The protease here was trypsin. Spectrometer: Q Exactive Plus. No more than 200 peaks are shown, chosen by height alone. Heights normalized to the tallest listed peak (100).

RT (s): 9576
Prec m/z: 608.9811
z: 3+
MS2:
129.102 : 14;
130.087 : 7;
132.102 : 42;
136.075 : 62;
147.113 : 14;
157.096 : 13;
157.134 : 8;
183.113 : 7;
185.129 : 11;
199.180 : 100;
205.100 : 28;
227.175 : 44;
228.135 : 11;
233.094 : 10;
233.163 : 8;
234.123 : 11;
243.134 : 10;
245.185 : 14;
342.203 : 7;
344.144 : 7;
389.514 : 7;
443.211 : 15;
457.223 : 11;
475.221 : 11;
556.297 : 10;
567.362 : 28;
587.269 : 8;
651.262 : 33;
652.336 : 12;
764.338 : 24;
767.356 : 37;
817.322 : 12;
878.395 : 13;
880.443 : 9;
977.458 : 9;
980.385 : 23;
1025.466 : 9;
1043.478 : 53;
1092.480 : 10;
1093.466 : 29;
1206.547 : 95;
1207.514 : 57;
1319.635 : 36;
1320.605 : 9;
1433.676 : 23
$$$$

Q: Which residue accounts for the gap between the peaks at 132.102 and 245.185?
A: The step is 113.083; leucine or isoleucine (L/I) has residue mass 113.084 and matches it.

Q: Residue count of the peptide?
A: Length: 15 residues.

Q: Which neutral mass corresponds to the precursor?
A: Neutral mass = 3 × (m/z − 1.00728) = 1823.921 Da.

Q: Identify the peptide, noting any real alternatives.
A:
#1 ILDDVKEDDYLNFIL - near certain

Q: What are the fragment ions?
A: {"132.102": "y1", "136.075": "imm Y", "199.180": "a2", "227.175": "b2", "228.135": "internal-LN", "245.185": "y2", "342.203": "b3", "344.144": "internal-LDD", "443.211": "internal-LDDV", "457.223": "b4", "556.297": "b5", "880.443": "y7-NH3", "1025.466": "b9-H2O", "1043.478": "b9", "1206.547": "b10", "1319.635": "b11", "1433.676": "b12"}